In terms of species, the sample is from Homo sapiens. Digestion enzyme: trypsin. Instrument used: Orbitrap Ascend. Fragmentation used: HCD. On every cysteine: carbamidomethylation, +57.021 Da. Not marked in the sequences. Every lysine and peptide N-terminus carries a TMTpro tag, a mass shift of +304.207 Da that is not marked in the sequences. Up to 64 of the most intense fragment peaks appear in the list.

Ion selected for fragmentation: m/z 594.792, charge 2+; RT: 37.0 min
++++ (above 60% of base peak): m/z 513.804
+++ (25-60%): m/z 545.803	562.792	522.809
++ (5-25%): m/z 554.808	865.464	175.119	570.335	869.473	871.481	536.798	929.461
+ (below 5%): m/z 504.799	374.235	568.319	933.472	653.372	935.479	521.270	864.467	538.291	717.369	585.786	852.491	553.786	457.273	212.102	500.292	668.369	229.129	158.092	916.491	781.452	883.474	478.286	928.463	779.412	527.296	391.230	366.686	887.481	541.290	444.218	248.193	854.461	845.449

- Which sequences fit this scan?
  S(ph)M(ox)PNLAR
Match confidence: 99%

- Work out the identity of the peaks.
  y1	175.119
y5	570.335
y6	717.369
y1-17	158.092
y2-17	229.129
y6-64	653.372
b2-98	521.270
b5-98	845.449
b6-98	916.491
a1	444.218
precursor-98^2	545.803
precursor-64^2	562.792
precursor-18^2	585.786

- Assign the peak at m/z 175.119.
  The peak at m/z 175.119 is assigned to y1, which represents the last residue (R), charge 1+.

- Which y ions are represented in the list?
  y1, y5 and y6.

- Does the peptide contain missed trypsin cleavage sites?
  Missed cleavages: none.